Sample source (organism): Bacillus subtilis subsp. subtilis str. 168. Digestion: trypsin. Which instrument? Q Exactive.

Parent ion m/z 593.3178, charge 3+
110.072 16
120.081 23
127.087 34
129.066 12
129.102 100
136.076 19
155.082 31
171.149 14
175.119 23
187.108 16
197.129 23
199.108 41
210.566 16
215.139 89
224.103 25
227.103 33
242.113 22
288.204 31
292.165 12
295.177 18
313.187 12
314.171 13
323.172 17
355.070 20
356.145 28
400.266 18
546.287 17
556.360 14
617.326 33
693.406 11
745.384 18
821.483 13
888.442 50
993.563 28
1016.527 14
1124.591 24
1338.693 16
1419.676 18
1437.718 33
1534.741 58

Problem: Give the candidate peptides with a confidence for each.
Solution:
#1 GPSVVDVMTAGAHGVPRK (0.99)

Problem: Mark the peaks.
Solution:
110.07 → H immonium
127.09 → a2+
129.10 → y1-H2O+
155.08 → b2+
224.10 → b3-H2O+
242.11 → b3+
314.17 → VVD internal
323.17 → b4-H2O+
400.27 → y3+
556.36 → y5+
693.41 → y6+
821.48 → y8+
993.56 → y10+
1124.59 → y11+
1338.69 → y13+

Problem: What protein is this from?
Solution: Aryl-phospho-beta-D-glucosidase BglA (bglA, P42973), residues 29 to 46.

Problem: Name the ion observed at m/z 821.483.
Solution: What appears at m/z 821.483 is y8+, namely the last 8 residues (GAHGVPRK), charge 1+.

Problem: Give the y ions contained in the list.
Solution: y3, y5, y6, y8, y10, y11 and y13.